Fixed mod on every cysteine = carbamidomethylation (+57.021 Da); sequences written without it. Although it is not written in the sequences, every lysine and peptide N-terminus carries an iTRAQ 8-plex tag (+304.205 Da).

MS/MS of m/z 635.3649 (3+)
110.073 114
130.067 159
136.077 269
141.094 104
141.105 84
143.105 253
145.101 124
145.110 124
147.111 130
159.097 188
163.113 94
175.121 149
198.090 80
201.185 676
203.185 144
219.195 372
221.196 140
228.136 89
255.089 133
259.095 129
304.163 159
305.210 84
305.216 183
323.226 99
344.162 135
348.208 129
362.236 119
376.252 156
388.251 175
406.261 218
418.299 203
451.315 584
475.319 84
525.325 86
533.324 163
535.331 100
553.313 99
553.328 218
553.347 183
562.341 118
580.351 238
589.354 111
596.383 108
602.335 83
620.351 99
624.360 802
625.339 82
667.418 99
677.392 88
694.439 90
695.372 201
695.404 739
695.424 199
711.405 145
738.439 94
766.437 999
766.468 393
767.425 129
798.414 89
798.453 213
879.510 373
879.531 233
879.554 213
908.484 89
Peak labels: 451.315 -> y1 | 580.351 -> y2 | 711.405 -> y3 | 406.261 -> b1 | 553.328 -> b2 | 624.360 -> b3 | 695.404 -> b4 | 766.437 -> b5 | 879.531 -> b6 | 562.341 -> y2-H2O | 908.484 -> y5-H2O | 677.392 -> b4-H2O | 525.325 -> a2 | 596.383 -> a3 | 738.439 -> a5 | 305.210 -> cleaved tag
Call: TFAAALVQSMEK (99%)
PTMs: only the fixed ones
Intensity explained: 38%
Precursor neutral mass: 1903.073 Da
Residues the ladder does not order: V7-S9

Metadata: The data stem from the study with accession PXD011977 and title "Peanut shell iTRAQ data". Sample source (organism): Arachis hypogaea. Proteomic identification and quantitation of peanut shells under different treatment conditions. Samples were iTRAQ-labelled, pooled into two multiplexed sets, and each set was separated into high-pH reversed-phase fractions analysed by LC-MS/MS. The sample: run type: fraction series; material: shell; extract: high-pH reversed-phase peptide fraction; itraq channels: mixed treatment conditions. The protease here was trypsin. MS used: TripleTOF 5600.